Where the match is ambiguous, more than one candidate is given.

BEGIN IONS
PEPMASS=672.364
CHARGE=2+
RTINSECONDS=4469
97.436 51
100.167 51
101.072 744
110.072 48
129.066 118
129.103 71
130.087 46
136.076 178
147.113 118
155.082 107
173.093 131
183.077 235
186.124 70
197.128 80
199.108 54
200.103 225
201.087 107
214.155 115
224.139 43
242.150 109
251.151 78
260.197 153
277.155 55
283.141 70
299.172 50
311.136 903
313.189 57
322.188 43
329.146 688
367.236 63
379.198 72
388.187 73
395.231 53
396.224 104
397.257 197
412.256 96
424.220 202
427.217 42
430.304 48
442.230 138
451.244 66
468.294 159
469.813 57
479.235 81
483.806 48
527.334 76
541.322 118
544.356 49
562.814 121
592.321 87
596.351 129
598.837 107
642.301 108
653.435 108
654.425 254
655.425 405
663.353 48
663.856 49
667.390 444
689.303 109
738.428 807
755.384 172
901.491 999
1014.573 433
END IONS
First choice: EAQLYAAQAHLK as its M+1 isotope
P(correct): 90%
Modifications: none; Cleavages seen: 10 of 11; Precursor neutral mass: 1342.713 Da (M+1 peak); Stretches of unproven order: E1-A2
Peaks accounted for: immonium Q (101.072), immonium H (110.072), y1-H2O (129.103), y1-NH3 (130.087), immonium Y (136.076), y1 (147.113), a2 (173.093), b2-H2O (183.077), internal AQ (200.103), b2 (201.087), internal QL-CO (214.155), internal QL (242.150), internal HL (251.151), y2 (260.197), internal LY (277.155), b3-H2O (311.136), internal AQL (313.189), internal AHL (322.188), b3 (329.146), y3 (397.257), b4-H2O (424.220), b4 (442.230), y4 (468.294), y5 (596.351), p-NH3++ (663.353), p-NH3++ iso1 (663.856), y6 (667.390), y7 (738.428), y8 (901.491), y9 (1014.573)

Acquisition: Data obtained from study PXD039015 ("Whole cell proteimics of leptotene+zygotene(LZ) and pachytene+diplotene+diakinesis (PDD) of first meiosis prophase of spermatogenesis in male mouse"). The sample analysed here came from Mus musculus. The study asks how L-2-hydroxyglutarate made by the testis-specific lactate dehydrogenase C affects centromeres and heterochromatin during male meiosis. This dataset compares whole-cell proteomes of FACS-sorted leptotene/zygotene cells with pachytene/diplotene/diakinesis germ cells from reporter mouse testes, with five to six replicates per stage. Cleavage enzyme: trypsin. Instrument: Q Exactive Plus (fragmentation by HCD).